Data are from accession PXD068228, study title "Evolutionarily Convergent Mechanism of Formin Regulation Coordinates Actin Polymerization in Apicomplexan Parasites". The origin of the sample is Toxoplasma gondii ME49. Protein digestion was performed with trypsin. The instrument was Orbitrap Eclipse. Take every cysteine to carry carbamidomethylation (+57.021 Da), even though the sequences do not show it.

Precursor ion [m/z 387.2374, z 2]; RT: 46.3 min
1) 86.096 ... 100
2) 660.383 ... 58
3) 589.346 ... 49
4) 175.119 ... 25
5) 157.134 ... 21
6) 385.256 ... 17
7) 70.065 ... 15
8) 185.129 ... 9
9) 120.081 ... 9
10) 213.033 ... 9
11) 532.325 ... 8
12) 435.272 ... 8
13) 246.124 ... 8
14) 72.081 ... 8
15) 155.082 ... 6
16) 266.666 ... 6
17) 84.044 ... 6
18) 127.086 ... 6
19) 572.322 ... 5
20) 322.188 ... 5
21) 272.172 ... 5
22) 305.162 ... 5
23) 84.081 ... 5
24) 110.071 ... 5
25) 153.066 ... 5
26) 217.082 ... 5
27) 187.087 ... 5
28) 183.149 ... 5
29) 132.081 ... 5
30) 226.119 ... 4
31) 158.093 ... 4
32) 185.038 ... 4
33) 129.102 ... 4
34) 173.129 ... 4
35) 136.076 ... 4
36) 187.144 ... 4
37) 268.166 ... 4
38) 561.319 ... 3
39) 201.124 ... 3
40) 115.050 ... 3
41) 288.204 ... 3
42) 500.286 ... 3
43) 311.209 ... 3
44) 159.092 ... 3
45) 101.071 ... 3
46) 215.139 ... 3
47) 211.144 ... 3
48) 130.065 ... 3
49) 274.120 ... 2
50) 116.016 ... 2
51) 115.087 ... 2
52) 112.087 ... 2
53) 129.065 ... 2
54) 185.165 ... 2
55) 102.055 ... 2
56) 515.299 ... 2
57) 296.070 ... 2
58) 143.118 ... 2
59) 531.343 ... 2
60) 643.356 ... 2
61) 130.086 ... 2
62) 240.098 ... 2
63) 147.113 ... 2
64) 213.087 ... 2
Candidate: IAGPLFR
Reliability: 0.99
Error: +0.9 ppm
Intensity explained: 70%
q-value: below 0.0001
Neutral mass: 772.460 Da
Order taken from the database: none
Interpreted peaks:
- 70.065: P immonium
- 86.096: L/I immonium
- 101.071: AG-CO internal
- 112.087: R-NH3 immonium
- 120.081: F immonium
- 127.086: GP-CO internal
- 129.065: AG internal
- 155.082: GP internal
- 157.134: a2
- 158.093: y1-NH3
- 175.119: y1
- 183.149: PL-CO internal
- 185.129: b2
- 211.144: PL internal
- 226.119: AGP internal
- 266.666: y4 2+
- 268.166: GPL internal
- 305.162: y2-NH3
- 322.188: y2
- 435.272: y3
- 515.299: y4-NH3
- 532.325: y4
- 572.322: y5-NH3
- 589.346: y5
- 643.356: y6-NH3
- 660.383: y6